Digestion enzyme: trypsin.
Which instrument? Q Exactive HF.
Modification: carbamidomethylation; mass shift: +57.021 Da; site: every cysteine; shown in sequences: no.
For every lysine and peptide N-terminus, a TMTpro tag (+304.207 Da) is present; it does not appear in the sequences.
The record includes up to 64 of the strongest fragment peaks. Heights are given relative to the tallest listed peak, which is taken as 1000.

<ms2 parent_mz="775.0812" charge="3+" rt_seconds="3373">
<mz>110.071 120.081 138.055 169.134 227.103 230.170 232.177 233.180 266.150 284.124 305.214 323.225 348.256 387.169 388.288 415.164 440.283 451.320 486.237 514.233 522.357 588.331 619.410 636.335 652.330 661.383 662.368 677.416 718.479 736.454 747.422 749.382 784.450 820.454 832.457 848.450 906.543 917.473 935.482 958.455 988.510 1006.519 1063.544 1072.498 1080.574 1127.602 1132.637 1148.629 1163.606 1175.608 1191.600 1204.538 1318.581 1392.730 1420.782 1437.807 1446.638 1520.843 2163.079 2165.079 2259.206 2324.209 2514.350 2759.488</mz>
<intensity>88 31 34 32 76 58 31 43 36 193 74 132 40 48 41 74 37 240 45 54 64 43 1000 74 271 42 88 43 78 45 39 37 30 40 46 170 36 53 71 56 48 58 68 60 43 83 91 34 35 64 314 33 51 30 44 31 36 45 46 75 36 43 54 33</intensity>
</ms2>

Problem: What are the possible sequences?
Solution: M[Oxidation]AEPVSAGQPEGMVPAK
ID confidence: very high, 99%
Next best: nothing close

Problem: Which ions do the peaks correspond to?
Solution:
619.410,y3
1191.600,b9
652.330,b3
451.320,y1
284.124,internal PEG
848.450,b5
1132.637,y8
1127.602,b9-CH4SO
718.479,y4
227.103,internal EP
415.164,internal PEGM
305.214,whole tag
935.482,b6
1063.544,b8
522.357,y2
1006.519,b7
514.233,internal PEGMV
917.473,b6-H2O
988.510,b7-H2O
588.331,b3-CH4SO
820.454,a5
749.382,b4
906.543,y6
1163.606,a9
784.450,b5-CH4SO

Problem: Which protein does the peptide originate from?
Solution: G protein-regulated inducer of neurite outgrowth 1 (Gprin1, A0A8I6AJM0), residues 312 to 328.

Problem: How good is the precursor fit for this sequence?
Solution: Since the calculated m/z is 775.0809, the error works out to +0.4 ppm.